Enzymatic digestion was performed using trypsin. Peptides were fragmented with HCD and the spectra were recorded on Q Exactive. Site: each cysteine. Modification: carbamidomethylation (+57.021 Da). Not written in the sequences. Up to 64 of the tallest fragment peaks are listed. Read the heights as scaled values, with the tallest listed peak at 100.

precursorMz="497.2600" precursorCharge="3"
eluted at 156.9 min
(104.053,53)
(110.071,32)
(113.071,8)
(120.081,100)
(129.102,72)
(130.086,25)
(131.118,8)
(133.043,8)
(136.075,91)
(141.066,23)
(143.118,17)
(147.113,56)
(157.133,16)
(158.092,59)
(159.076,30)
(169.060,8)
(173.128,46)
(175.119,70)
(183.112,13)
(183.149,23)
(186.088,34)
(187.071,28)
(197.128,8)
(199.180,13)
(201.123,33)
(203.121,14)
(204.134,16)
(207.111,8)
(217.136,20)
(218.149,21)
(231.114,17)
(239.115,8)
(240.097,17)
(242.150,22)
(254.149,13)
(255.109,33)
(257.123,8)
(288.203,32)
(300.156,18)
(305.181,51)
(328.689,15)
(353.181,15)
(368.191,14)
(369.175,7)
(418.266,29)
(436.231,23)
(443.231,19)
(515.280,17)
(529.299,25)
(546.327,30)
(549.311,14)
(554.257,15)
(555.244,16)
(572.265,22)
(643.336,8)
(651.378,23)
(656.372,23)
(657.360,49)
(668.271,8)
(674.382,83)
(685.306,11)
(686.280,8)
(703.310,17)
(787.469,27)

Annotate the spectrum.
y1 +K	147.113
y2 +A	218.149
y3 +S	305.181
y4 +L	418.266
y5 +Q	546.327
y6 +Q	674.382
y7 +I	787.469
b2 +NA	186.088
b5 +SLG	443.231
b6 +E	572.265
b7 +M	703.310
y1-H2O	129.102
y1-NH3	130.086
y2-NH3	201.123
y5-NH3	529.299
y6-H2O	656.372
y6-NH3	657.360
y6-H2O++	328.689
y9-H2O++	515.280
b2-NH3	169.060
b3-H2O	255.109
b4-H2O	368.191
b4-NH3	369.175
b6-H2O	554.257
b6-NH3	555.244
b7-H2O	685.306
b7-NH3	686.280
a2	158.092
internal AS-H2O	141.066
internal AS	159.076
internal GE	187.071
internal IQ	242.150
internal QQ	257.123
internal LGE	300.156
immonium M	104.053

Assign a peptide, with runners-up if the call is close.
{"NASLGEMIQQLSAK": "99%"}

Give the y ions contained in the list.
y1, y2, y3, y4, y5, y6 and y7.